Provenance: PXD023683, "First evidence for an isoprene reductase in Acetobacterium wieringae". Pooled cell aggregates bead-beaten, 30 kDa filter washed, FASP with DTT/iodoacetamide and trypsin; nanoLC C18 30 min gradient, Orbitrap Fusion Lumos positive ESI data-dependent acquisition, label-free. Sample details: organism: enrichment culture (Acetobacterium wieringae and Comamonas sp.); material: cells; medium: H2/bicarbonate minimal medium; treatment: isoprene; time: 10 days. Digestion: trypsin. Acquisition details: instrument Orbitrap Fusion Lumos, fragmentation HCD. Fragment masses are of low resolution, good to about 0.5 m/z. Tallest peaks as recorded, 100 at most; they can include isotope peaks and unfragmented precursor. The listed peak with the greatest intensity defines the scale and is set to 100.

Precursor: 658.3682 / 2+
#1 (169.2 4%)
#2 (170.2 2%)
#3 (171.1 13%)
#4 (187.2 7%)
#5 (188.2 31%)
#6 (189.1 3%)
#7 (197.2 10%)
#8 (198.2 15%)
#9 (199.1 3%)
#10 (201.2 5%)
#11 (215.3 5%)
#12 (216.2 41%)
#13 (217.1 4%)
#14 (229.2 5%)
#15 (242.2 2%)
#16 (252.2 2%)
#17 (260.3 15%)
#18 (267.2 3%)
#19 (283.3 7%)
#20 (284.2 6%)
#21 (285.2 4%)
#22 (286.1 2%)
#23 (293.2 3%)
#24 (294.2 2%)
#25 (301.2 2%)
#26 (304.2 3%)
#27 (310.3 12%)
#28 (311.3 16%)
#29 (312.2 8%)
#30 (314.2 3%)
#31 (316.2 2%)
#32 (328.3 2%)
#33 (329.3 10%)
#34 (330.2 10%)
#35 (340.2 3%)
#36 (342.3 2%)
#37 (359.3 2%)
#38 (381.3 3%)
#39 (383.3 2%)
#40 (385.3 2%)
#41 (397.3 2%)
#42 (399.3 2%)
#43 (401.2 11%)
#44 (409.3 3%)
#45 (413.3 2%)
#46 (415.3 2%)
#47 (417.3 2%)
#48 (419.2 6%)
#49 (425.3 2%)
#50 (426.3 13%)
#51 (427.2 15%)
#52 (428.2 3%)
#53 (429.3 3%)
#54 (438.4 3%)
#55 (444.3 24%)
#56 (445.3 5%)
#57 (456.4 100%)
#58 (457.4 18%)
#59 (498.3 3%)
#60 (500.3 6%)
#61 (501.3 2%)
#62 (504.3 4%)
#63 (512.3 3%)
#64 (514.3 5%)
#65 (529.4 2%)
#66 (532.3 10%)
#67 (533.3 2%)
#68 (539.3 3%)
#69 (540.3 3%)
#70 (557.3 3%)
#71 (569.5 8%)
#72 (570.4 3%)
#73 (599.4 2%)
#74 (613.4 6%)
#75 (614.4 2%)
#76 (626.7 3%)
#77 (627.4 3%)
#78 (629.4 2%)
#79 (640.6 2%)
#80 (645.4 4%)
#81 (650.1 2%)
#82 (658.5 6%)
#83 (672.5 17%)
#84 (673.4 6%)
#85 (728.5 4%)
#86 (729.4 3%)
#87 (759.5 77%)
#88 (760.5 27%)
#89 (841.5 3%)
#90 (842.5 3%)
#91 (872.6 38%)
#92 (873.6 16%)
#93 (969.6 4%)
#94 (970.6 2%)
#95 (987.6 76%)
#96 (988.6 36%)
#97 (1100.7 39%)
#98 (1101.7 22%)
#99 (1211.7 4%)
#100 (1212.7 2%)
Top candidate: NTLDISCIPVLK 99%
Mods: none | Molecular formula: C58H102N14O18S | Calculated monoisotopic mass: 1314.7217 Da | Precursor error: +0.1 ppm | Bond coverage: 9 of 11 | Measured neutral mass: 1314.722 Da
Annotation: 456.4 (y4) | 759.5 (y7) | 987.6 (y9) | 216.2 (b2) | 1100.7 (y10) | 872.6 (y8) | 988.6 (y9 13C) | 188.2 (a2) | 760.5 (y7 13C) | 444.3 (b4) | 1101.7 (y10 13C) | 457.4 (y4 13C) | 672.5 (y6) | 873.6 (y8 13C) | 311.3 (b3-H2O) | 427.2 (b4-NH3) | 198.2 (b2-H2O) | 260.3 (y2) | 426.3 (b4-H2O) | 329.3 (b3) | 569.5 (y5) | 673.4 (y6 13C) | 445.3 (b4 13C) | 969.6 (y9-H2O) | 627.4 (b6-NH3) | 438.4 (y4-H2O) | 539.3 (b5-H2O) | 428.2 (b4-NH3 13C) | 570.4 (y5 13C) | 557.3 (b5) | 359.3 (y3) | 242.2 (y2-H2O) | 529.4 (a5) | 301.2 (a3) | 342.3 (y3-NH3)